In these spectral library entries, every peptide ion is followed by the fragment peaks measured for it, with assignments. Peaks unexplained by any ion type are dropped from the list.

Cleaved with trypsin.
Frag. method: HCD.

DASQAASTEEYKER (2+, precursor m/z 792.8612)
1) 1112.5194 <100> <y9>
2) 1041.4868 <93> <y8>
3) 1183.5585 <78> <y10>
4) 136.0751 <47> <imm. Y>
5) 175.1184 <35> <y1>
6) 954.4481 <32> <y7>
7) 187.0707 <26> <b2>
8) 647.3133 <24> <y11-H2O++>
9) 724.3669 <19> <y5>
10) 159.0762 <19> <a2>
11) 473.1971 <15> <b5>
How sure: 0.99

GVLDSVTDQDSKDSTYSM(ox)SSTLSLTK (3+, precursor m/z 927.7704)
1) 1106.5038 <100> <y20++ 13C>
2) 129.1008 <78> <a2>
3) 836.4713 <68> <y8>
4) 1070.5370 <67> <y10>
5) 1105.9949 <66> <y20++>
6) 448.2772 <64> <y4>
7) 157.0960 <53> <b2>
8) 248.1600 <46> <y2>
9) 1073.9985 <37> <y20-CH4SO++>
10) 749.4393 <33> <y7>
11) 270.1831 <30> <b3>
12) 919.5045 <29> <y9-CH4SO>
13) 229.1176 <29> <internal LD>
14) 662.4074 <25> <y6>
15) 1055.4880 <24> <y19++>
16) 361.2481 <23> <y3>
17) 385.2028 <21> <b4>
18) 983.5115 <21> <y9>
19) 472.2350 <20> <b5>
20) 1155.5316 <20> <y21++>
21) 1097.4817 <19> <y20-NH3++>
22) 1023.4774 <19> <y19-CH4SO++>
23) 136.0756 <16> <imm. Y>
24) 230.1491 <13> <y2-H2O>
How sure: 0.99

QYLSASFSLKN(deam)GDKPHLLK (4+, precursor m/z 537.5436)
1) 533.2905 <100> <parent-NH3++++>
2) 533.0417 <91> <parent-H2O++++>
3) 129.1016 <80> <y1-H2O>
4) 675.8915 <61> <y12++>
5) 147.1123 <56> <y1>
6) 792.9453 <56> <y14++>
7) 581.6529 <56> <y16+++>
8) 136.0753 <54> <imm. Y>
9) 607.3914 <45> <y5>
10) 552.6454 <38> <y15+++>
11) 871.9704 <38> <y16++>
12) 749.4168 <37> <y13++>
13) 511.7831 <35> <y9++>
14) 264.1339 <32> <a2>
15) 1022.5610 <31> <y9>
16) 130.0857 <29> <y1-NH3>
17) 575.8304 <29> <y10++>
18) 120.0808 <28> <imm. F>
19) 260.1975 <24> <y2>
20) 274.1177 <22> <b2-H2O>
How sure: 0.90

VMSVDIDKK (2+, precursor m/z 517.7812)
1) 804.4442 <100> <y7>
2) 203.1203 <66> <a2>
3) 129.1015 <34> <y1-H2O>
4) 147.1118 <32> <y1>
5) 275.2068 <28> <y2>
6) 86.0955 <24> <imm. L/I>
7) 618.3449 <22> <y5>
8) 935.4927 <20> <y8>
9) 231.1146 <19> <b2>
10) 84.0803 <17> <imm. K-NH3>
11) 717.4124 <11> <y6>
12) 130.0857 <10> <y1-NH3>
13) 302.1359 <9> <internal SVD>
How sure: 0.99